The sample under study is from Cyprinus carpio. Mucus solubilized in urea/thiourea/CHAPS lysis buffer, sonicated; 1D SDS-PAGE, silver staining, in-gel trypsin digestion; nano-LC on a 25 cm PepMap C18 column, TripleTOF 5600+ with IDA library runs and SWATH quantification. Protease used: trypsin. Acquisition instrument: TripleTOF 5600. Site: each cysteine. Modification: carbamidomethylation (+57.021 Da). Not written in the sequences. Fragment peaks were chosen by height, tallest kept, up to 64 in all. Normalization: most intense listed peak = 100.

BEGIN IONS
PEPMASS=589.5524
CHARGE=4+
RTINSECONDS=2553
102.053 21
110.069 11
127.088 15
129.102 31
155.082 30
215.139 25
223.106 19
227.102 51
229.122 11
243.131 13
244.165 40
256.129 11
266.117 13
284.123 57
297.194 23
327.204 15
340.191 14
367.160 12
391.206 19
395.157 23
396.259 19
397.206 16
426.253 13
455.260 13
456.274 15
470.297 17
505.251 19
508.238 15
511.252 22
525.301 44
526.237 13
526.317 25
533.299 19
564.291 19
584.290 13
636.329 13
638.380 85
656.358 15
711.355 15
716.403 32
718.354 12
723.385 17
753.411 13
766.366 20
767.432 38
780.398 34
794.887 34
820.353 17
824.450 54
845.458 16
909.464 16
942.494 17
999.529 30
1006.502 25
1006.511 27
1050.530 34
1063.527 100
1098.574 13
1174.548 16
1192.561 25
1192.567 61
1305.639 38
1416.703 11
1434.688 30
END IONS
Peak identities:
  102.053 immonium E
  127.088 internal-GP-28
  129.102 y(1)-18
  155.082 internal-GP
  227.102 internal-PE
  244.165 y(2)
  284.123 internal-EGP
  297.194 b(3)
  327.204 y(3)-64
  391.206 y(3)
  396.259 b(4)
  397.206 internal-IEGP
  470.297 internal-KVEI
  511.252 y(14)^3
  525.301 b(5)
  638.380 b(6)
  716.403 y(7)-64
  723.385 y(6)
  766.366 y(14)^2
  767.432 b(7)
  780.398 y(7)
  794.887 y(15)^2
  824.450 b(8)
  909.464 y(8)
  999.529 y(10)-64
  1006.502 y(9)
  1050.530 b(10)
  1063.527 y(10)
  1174.548 y(11)-18
  1192.567 y(11)
  1305.639 y(12)
  1416.703 y(13)-18
  1434.688 y(13)
What it could be:
1. APKVEIEGPEIEGPEGGFKM(ox)PK	99%
Chemical formula: C105H167N25O34S
Calculated mass: 2354.1828 Da
Bonds covered: 16 of 21
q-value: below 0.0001
Order not fixed by the main ion series: A1-K3, G17-K19, P21-K22